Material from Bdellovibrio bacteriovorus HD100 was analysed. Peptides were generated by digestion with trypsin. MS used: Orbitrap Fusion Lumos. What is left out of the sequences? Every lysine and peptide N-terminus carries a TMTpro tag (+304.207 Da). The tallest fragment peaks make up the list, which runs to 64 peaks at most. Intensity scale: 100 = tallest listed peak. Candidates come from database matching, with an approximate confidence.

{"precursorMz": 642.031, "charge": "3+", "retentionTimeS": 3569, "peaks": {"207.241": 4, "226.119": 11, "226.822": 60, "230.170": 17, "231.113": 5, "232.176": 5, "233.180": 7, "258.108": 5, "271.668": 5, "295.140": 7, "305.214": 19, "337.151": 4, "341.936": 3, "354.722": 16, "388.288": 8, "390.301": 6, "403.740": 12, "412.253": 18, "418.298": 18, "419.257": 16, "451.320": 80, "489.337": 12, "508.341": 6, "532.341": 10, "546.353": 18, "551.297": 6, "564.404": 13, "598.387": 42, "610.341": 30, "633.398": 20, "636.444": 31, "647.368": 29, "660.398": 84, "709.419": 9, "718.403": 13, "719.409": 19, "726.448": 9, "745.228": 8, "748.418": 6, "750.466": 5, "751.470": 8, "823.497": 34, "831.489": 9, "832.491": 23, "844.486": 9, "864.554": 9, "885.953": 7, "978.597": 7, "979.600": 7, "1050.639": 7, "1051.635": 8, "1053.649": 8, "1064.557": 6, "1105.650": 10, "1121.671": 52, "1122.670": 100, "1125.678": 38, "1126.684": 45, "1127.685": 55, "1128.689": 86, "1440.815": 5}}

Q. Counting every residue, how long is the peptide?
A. Its length is 12 residues.

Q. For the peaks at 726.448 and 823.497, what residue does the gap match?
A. The interval measures 97.049 and matches proline (P), residue mass 97.053.

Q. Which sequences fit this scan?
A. LAGNPSQEPQFK 0.99

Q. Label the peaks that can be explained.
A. b4 (660.398), y1 (451.320), y2 (598.387), y4 (823.497), whole tag (305.214), b1 (418.298), y4++ (412.253), b3 (546.353), y4-NH3++ (403.740), b2 (489.337), y3-NH3 (709.419), b6 (844.486), y3 (726.448), a1 (390.301)

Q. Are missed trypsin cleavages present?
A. Missed cleavages: none.

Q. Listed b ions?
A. b1, b2, b3, b4 and b6.

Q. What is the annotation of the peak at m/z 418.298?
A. That's b1 at m/z 418.298, in other words the first residue (L), charge 1+.

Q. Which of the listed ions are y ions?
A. y1, y2, y3 and y4.